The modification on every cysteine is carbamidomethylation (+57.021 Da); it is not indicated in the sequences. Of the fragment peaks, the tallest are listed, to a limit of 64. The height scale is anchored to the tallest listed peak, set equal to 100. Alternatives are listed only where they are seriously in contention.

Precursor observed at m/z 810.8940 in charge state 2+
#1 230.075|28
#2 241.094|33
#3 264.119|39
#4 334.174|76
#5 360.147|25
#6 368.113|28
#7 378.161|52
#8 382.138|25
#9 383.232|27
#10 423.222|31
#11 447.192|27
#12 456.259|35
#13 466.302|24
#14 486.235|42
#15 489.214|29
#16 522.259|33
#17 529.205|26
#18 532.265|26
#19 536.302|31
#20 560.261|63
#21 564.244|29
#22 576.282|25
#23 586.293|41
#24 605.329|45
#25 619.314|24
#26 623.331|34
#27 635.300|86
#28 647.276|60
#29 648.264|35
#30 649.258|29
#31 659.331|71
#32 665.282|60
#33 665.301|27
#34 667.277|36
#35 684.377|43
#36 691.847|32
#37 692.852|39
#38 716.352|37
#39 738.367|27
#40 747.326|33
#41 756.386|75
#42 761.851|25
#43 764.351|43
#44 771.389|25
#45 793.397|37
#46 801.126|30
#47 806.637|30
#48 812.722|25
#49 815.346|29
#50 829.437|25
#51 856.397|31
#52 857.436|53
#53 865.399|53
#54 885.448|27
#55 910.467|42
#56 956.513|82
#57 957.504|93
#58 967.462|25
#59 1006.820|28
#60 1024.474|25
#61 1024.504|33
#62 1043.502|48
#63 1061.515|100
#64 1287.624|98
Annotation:
ion	m/z
y3	264.119
y4	378.161
y5	564.244
y6	665.282
y7	764.351
y8	865.399
y10	1061.515
y12	1287.624
b3	334.174
b5	560.261
b7	756.386
b8	857.436
b9	956.513
y4-18	360.147
y6-18	647.276
y6-17	648.264
y7-17	747.326
y10-18	1043.502
b7-18	738.367
a8	829.437
internal PEPV	423.222
Hits:
- GYLPEPVTVTWNSGT: 0.99
PTMs: none | Chemical formula: C74H109N17O24 | Calculated mass: 1619.7831 Da | Intensity explained: 43% | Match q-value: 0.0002 | Precursor neutral mass: 1619.773 Da | Order not fixed by the main ion series: G1-L3, P4-E5, P6-V7, S13-T15

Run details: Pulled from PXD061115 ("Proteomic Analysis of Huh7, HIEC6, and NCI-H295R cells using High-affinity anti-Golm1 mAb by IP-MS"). The sample was sourced from Homo sapiens. Recorded for this sample: strain: NCI-H295R; treatment: control IgG pull-down; extract: immunoprecipitation. The digesting enzyme was trypsin. The experiment used Bruker Daltonics timsTOF series as its mass spectrometer.